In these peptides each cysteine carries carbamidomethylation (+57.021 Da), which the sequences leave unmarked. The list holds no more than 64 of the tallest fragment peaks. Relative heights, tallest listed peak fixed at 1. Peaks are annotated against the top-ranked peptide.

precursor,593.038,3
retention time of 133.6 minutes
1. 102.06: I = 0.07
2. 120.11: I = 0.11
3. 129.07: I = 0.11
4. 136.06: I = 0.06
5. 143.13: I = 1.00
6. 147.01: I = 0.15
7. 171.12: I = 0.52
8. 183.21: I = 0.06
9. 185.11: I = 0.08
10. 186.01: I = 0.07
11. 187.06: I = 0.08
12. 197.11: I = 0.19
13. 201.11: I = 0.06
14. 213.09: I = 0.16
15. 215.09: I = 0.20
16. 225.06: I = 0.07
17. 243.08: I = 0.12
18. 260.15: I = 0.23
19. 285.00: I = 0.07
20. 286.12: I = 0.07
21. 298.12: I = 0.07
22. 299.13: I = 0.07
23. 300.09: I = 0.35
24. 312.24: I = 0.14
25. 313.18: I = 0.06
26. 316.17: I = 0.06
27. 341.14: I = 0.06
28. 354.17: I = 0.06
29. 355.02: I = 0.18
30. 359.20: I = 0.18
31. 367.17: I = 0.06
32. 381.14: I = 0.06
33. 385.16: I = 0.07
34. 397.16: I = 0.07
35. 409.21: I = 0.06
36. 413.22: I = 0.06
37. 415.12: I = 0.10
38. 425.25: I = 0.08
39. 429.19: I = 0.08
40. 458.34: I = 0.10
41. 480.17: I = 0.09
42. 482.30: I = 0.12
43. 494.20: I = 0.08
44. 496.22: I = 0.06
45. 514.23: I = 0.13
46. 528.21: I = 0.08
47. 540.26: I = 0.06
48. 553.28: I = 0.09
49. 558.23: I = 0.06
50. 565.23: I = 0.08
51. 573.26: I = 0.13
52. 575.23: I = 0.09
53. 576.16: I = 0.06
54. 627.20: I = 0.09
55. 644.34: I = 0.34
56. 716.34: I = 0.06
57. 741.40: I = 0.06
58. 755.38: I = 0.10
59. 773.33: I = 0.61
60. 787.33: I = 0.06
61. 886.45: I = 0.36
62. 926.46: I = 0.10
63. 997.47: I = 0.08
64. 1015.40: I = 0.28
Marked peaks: 260.15 (y2+); 213.09 (b2+); 147.01 (y1+); 312.24 (b3+); 482.30 (b5+); 129.07 (y1-H2O+); 926.46 (y9+); 553.28 (b6+); 185.11 (a2+); 425.25 (b4+); 741.40 (y7+)
Assignment: [+42.0106]-VAVLGAAGGIGQALALLLK
Conf.: tentative
Other candidates: n/a
Precursor neutral mass: 1776.092 Da

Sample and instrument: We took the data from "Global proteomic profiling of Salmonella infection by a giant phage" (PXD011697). Sample organism: Salmonella phage SPN3US. Protease used: trypsin. The spectra were recorded on Orbitrap Fusion Lumos. The fragment scans are low resolution (about ±0.5 m/z).